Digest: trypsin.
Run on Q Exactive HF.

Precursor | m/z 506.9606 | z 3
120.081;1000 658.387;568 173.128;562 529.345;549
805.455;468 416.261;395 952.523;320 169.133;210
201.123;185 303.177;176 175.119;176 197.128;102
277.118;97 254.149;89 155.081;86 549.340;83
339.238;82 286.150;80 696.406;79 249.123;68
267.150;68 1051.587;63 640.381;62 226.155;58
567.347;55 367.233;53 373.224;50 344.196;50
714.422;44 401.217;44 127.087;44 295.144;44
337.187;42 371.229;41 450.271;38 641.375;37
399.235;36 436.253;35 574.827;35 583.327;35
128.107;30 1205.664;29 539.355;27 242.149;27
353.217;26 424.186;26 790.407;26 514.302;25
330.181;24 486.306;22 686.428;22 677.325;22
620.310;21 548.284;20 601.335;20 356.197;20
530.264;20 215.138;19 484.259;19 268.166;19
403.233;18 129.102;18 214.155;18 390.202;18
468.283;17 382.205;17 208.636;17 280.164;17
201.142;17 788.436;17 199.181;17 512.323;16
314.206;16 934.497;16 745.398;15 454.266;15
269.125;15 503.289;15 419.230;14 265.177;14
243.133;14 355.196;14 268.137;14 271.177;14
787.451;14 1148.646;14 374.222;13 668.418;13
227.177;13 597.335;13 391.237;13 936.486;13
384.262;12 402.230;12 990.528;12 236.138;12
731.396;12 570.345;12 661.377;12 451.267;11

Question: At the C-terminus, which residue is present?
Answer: The residue is arginine (R).

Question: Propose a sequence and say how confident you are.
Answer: TVIGPVFFEIIQR
How sure: 0.99
Also possible: n/a

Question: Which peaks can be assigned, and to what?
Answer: immonium F = 120.081 | y5 = 658.387 | a2 = 173.128 | y4 = 529.345 | y6 = 805.455 | y3 = 416.261 | y7 = 952.523 | internal-PV-CO = 169.133 | b2 = 201.123 | y2 = 303.177 | y1 = 175.119 | internal-PV = 197.128 | internal-FE = 277.118 | internal-GPV = 254.149 | internal-GP = 155.081 | b6-H2O = 549.340 | y2-NH3 = 286.150 | b7-H2O = 696.406 | internal-FE-CO = 249.123 | internal-FF-CO = 267.150 | y8 = 1051.587 | y5-H2O = 640.381 | b6 = 567.347 | internal-VIGP = 367.233 | internal-PVF = 344.196 | b7 = 714.422 | internal-GPVF = 401.217 | internal-GP-CO = 127.087 | internal-FF = 295.144 | b4 = 371.229 | b5-H2O = 450.271 | y3-NH3 = 399.235 | y9^2 = 574.827 | y10 = 1205.664 | a6 = 539.355 | internal-IQ = 242.149 | b4-H2O = 353.217 | internal-FFE = 424.186 | internal-PVFFE = 620.310 | internal-EI-CO = 215.138 | internal-IGP = 268.166 | y6^2 = 403.233 | internal-IQ-CO = 214.155 | internal-FEI = 390.202 | b5 = 468.283 | y3^2 = 208.636 | y6-NH3 = 788.436 | internal-II-CO = 199.181 | y4-NH3 = 512.323 | b3 = 314.206 | internal-FEII = 503.289 | y4^2 = 265.177 | internal-EI = 243.133 | y6-H2O = 787.451 | y9 = 1148.646 | internal-II = 227.177 | b9 = 990.528